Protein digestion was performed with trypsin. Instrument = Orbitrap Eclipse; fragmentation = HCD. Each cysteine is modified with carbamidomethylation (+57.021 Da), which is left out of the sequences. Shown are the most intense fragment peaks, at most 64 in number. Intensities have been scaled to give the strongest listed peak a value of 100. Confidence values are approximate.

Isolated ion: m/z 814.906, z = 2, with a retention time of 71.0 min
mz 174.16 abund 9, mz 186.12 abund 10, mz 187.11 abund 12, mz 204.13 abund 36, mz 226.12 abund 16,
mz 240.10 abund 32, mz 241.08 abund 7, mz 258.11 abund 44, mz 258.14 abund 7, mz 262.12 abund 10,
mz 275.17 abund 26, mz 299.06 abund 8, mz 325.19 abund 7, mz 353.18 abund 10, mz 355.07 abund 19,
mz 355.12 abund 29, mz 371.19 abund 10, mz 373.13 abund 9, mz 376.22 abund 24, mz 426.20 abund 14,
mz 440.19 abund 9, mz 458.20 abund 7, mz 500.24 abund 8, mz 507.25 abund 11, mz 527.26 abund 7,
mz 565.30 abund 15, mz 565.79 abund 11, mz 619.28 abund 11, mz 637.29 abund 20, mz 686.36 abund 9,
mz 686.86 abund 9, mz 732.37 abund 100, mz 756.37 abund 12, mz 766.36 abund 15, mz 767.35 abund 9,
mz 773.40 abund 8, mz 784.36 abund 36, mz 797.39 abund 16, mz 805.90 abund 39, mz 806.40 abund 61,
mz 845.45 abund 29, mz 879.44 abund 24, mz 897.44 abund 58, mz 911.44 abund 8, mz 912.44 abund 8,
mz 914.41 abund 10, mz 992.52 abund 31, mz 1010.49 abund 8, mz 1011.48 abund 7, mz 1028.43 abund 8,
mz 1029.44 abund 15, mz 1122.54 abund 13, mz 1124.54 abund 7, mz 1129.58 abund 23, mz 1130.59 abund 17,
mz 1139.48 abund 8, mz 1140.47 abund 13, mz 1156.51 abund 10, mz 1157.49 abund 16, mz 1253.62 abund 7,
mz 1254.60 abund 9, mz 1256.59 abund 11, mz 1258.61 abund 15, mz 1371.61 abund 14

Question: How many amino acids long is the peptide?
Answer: 14 residues.

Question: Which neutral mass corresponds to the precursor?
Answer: With 1.00728 as the proton mass, (m/z − 1.00728) × 2 = 1627.797 Da.

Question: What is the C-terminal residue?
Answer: It is lysine (K).

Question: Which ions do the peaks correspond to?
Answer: y2-H2O at 186.12, y2-NH3 at 187.11, y2 at 204.13, internal-PQ at 226.12, b2-H2O at 240.10, b2-NH3 at 241.08, b2 at 258.11, y3 at 275.17, b3-H2O at 353.18, b3 at 371.19, y4 at 376.22, internal-PQMT at 458.20, b4 at 500.24, y5 at 507.25, internal-IEHF at 527.26, y10++ at 565.30, b5-H2O at 619.28, b5 at 637.29, y12++ at 686.36, y12++ isotope at 686.86, y7 at 732.37, a6 at 756.37, b6-H2O at 766.36, b6 at 784.36, precursor-H2O++ at 805.90, precursor-NH3++ at 806.40, y8 at 845.45, b7-H2O at 879.44, b7 at 897.44, y9 at 992.52, b9 at 1122.54, y10 at 1129.58, y11 at 1258.61

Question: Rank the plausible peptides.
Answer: EQIEHFIPQMTAGK, probability 99%